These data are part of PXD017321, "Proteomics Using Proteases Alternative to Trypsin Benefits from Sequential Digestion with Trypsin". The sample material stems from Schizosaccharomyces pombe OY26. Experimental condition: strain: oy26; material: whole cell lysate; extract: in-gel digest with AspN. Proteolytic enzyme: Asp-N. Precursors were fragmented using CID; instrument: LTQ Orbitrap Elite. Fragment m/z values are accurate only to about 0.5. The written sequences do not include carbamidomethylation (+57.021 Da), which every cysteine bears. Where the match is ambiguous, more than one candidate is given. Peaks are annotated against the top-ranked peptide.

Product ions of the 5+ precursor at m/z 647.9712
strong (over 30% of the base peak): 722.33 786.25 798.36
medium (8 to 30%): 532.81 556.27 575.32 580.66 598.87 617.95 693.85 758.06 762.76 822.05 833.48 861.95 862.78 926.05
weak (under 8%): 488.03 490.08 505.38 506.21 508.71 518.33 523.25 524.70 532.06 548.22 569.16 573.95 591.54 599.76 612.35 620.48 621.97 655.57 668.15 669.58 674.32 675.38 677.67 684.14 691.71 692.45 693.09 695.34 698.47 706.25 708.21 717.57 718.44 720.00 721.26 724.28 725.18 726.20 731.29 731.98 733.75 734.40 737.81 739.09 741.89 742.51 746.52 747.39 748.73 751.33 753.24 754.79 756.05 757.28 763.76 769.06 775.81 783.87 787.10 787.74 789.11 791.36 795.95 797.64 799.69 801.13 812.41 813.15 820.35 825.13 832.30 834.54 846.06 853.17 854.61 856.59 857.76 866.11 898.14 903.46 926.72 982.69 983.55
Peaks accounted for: {"b16^3+": 556.27, "b17^3+ or a5": 575.32, "y11^2+": 580.66, "b18^3+": 598.87, "b19^3+": 617.95, "y14^2+": 722.33, "y7": 746.52, "b14^2+": 762.76, "y16^2+": 786.25, "b16^2+": 833.48, "b17^2+": 861.95, "b19^2+": 926.05}
Peptide: DIKFVSLVHNTVLGAAGAGILNAEVAVKKGLM - 90%
PTMs: none; Source protein: Aspartate-semialdehyde dehydrogenase (hom2, P78780); Species: Schizosaccharomyces pombe; Precursor neutral mass: 3234.820 Da; Stretches of unproven order: D1-G14, N22-V25, A26-M32